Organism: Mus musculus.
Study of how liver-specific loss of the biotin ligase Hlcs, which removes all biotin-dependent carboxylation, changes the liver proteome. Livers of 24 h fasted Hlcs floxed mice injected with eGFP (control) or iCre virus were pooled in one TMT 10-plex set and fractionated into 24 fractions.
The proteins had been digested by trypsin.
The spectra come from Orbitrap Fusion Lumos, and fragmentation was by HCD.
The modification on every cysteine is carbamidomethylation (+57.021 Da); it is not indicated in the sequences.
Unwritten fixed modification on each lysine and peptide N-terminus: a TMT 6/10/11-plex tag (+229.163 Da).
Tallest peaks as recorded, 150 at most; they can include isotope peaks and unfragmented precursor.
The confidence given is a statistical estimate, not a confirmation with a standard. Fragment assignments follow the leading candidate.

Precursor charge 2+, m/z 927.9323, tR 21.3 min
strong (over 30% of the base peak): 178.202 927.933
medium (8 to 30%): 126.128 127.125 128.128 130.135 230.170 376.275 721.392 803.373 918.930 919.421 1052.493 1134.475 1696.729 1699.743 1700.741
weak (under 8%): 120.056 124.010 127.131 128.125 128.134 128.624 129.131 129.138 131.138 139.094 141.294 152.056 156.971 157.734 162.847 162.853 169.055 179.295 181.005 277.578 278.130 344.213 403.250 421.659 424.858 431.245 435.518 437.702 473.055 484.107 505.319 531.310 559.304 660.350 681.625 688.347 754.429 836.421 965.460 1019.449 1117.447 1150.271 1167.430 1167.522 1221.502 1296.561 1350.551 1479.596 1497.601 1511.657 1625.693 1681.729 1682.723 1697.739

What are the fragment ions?
376.275 [y1] | 505.319 [y2] | 721.392 [y4] | 836.421 [y5] | 965.460 [y6] | 1052.493 [y7] | 1167.522 [y8] | 1296.561 [y9] | 1511.657 [y11] | 344.213 [b1] | 431.245 [b2] | 559.304 [b3] | 688.347 [b4] | 803.373 [b5] | 1019.449 [b7] | 1134.475 [b8] | 1221.502 [b9] | 1350.551 [b10] | 1479.596 [b11] | 1117.447 [b8-NH3] | 403.250 [a2] | 531.310 [a3] | 660.350 [a4] | 918.930 [precursor-H2O^2] | 927.933 [precursor^2] | 230.170 [intact tag] | 126.128 [tag reporter] | 127.125 [tag reporter] | 127.131 [tag reporter] | 128.125 [tag reporter] | 128.128 [tag reporter] | 128.134 [tag reporter] | 129.131 [tag reporter] | 129.138 [tag reporter] | 130.135 [tag reporter] | 131.138 [tag reporter]

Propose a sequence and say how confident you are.
NSQEDSEDSEEK [0.99]

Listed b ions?
b1, b2, b3, b4, b5, b7, b8, b9, b10 and b11.

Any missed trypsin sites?
No missed sites.

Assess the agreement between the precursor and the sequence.
The m/z calculates to 927.9339, so the error is -1.7 ppm.